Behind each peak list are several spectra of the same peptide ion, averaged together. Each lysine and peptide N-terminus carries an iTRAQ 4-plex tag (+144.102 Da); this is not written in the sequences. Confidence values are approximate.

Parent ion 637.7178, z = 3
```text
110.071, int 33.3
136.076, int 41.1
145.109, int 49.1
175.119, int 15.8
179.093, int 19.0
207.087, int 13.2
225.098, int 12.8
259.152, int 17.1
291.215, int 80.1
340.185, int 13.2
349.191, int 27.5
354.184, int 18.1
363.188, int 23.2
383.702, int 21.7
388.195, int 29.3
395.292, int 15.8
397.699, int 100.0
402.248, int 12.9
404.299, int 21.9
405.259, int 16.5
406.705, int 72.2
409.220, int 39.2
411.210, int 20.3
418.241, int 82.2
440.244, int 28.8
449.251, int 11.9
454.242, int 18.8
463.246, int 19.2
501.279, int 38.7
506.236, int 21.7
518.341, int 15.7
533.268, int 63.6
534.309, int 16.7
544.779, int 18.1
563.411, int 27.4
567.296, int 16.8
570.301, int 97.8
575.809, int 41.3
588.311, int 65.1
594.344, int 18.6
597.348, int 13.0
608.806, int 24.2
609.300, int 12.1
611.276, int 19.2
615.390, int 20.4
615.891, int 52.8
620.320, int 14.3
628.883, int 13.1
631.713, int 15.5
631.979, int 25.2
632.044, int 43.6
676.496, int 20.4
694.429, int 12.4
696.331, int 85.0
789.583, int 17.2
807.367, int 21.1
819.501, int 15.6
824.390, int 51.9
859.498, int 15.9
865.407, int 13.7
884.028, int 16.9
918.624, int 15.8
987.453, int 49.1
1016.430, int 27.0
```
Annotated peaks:
imm H: 110.071
intact tag: 145.109
y(1): 291.215
y(4)++: 395.292
b(2): 411.210
y(2): 563.411
prec-H2O+++: 631.713
prec-NH3+++: 632.044
y(3): 676.496
y(9)++: 694.429
y(4): 789.583
y(11)++: 819.501
y(5): 918.624
Assignment: EHLNNQLEILKK (99%)
Modifications: only the fixed ones
Elemental formula: C77[13C]9H147N22[15N]3O23
Share of listed intensity explained: 19%
Order taken from the database: N4-L7

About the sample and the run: Organism of origin: Plasmodium falciparum. The fragments were produced by HCD.